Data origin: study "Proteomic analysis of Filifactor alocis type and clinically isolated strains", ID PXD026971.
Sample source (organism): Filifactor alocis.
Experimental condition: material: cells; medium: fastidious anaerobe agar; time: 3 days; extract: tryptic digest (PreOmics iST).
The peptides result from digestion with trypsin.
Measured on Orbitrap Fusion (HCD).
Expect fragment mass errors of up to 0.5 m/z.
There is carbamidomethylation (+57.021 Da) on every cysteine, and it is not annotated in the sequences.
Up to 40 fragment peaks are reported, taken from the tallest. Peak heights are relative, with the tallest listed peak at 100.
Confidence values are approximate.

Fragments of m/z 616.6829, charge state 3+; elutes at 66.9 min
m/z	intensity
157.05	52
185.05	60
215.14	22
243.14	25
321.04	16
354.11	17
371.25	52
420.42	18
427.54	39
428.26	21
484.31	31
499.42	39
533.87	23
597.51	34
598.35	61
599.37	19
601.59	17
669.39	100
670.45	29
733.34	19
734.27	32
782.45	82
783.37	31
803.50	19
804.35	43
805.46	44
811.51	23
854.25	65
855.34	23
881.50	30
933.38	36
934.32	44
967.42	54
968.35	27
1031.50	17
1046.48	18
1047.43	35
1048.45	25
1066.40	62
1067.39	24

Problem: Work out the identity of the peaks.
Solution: 371.25 is y3, 499.42 is y4, 598.35 is y5, 669.39 is y6, 782.45 is y7, 881.50 is y8, 803.50 is y14^2, 243.14 is b2, 854.25 is b7, 967.42 is b8, 484.31 is b8^2, 1066.40 is b9, 533.87 is b9^2, 157.05 is y1-H2O, 215.14 is a2, 354.11 is y3-NH3 or b6-H2O^2, 599.37 is y5 iso1, 670.45 is y6 iso1, 783.37 is y7 iso1, 855.34 is b7 iso1, 968.35 is b8 iso1, 1067.39 is b9 iso1

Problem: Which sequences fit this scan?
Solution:
#1 ELDRNPEIVIAVQPVR - 99%

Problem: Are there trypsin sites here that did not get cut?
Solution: Yes; the enzyme missed 1, after R4.

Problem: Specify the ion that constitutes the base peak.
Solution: m/z 669.39: y6, the last 6 residues (AVQPVR), charge 1+.

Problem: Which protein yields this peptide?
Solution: ABC transporter, ATP-binding protein (HMPREF0389_01013, D6GQN8), residues 416 to 431.